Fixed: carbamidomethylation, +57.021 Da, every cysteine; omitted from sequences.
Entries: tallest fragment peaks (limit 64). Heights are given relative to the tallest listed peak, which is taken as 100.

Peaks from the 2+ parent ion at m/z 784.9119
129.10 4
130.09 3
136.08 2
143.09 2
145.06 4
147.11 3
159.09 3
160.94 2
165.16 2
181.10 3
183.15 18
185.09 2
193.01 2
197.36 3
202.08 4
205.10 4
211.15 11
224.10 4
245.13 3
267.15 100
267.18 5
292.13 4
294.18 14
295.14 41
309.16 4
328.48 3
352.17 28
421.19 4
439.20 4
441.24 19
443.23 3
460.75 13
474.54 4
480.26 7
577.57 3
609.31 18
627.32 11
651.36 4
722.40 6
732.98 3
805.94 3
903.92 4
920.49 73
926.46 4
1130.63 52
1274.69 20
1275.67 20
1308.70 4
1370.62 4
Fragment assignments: 129.10 is y1-H2O, 130.09 is y1-NH3, 145.06 is internal-GS, 147.11 is y1, 159.09 is immonium W, 183.15 is internal-PL-CO, 185.09 is internal-SP, 205.10 is internal-FG, 211.15 is internal-PL, 267.15 is a2, 292.13 is internal-FGS, 294.18 is y2, 295.14 is b2, 352.17 is b3, 421.19 is b4-H2O, 439.20 is b4, 441.24 is internal-PTIE, 460.75 is y7++, 480.26 is y3, 609.31 is y4, 627.32 is internal-PTIEW, 722.40 is y5, 920.49 is y7, 1130.63 is y9, 1274.69 is y11
ID: FFGSPLPTIEWFK (0.99)
Modified residues: none
Formula: C80H109N15O18
Error: +1.1 ppm
Intensity explained: 83%
Bond coverage: 9 of 12
Taxon: Homo sapiens
Neutral mass: 1567.809 Da
Specificity: one end was not made by the enzyme
Residues whose order the peaks leave open: P5-L6, P7-T8

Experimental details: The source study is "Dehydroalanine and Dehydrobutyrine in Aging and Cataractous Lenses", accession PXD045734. Origin (species): Homo sapiens. The sample: material: lens fiber cells; extract: urea-insoluble fraction. enzyme=trypsin. Instrument: Q Exactive; fragmentation: HCD.